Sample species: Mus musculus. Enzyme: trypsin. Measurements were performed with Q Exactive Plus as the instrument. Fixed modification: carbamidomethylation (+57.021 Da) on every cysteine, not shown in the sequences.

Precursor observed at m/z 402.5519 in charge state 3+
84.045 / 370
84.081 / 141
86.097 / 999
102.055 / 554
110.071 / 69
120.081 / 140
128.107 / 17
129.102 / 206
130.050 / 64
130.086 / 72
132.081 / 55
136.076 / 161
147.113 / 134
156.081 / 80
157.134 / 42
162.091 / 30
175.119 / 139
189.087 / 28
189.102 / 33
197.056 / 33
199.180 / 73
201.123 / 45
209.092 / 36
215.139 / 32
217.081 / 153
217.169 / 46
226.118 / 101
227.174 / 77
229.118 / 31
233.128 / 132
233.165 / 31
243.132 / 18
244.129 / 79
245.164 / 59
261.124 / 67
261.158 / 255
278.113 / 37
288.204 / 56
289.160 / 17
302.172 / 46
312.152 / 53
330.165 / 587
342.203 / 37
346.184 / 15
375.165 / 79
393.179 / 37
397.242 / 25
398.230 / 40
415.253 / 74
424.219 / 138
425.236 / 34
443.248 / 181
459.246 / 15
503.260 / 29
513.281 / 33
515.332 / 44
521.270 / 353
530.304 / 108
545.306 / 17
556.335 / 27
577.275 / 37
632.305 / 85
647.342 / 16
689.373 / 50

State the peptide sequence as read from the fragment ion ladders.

The precursor m/z of 402.5519 at charge 3+ translates to a neutral mass of 1204.634 Da.

y series, read from the C-terminus, beginning at water plus a proton (19.018):
y1 147.113: +128.095 = K
y2 261.158: +114.045 = N
y3 424.219: +163.061 = Y
y4 521.270: +97.051 = P
Step from the final y ion to the whole peptide (MH+): 684.37 = a gap that this step does not resolve

Starting from a proton (1.007), the b series reads from the N-terminus:
b2 217.081: +216.074 = a gap that may be D + T, or E + S (this step gives no order)
b3 330.165: +113.084 = L/I
b4 443.248: +113.083 = L/I
b5 556.335: +113.087 = L/I

b 556.335 plus y 521.270 differs from the neutral mass plus two protons by 129.04 = E

Reading, N- to C-terminus: <216.074>LLLEPYNK (unresolved stretches are given as masses). Mass does not tell L from I, so L stands for either.

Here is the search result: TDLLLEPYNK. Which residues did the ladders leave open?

The gap of 216.074 is TD, calculated 216.075.
Its calculated mass is 1204.634 Da, and the precursor gives 1204.634.

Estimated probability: 99%
Labelled peaks: 84.05 -> Imm-E-H2O, 84.08 -> Imm-K-NH3, 86.10 -> Imm-L/I, 102.06 -> Imm-E, 129.10 -> y1-H2O, 130.09 -> y1-NH3, 136.08 -> Imm-Y, 147.11 -> y1, 189.09 -> a2, 199.18 -> internal-LL-CO, 201.12 -> internal-DL-CO, 215.14 -> internal-LE-CO, 217.08 -> b2, 227.17 -> internal-LL, 229.12 -> internal-DL, 233.13 -> internal-PY-CO, 243.13 -> internal-LE, 244.13 -> y2-NH3, 261.12 -> internal-PY, 261.16 -> y2, 278.11 -> internal-YN, 302.17 -> a3, 312.15 -> b3-H2O, 330.17 -> b3, 342.20 -> internal-DLL, 375.17 -> internal-PYN, 415.25 -> a4, 424.22 -> y3, 425.24 -> b4-H2O, 443.25 -> b4, 503.26 -> y4-H2O, 521.27 -> y4, 556.34 -> b5, 632.31 -> y5-H2O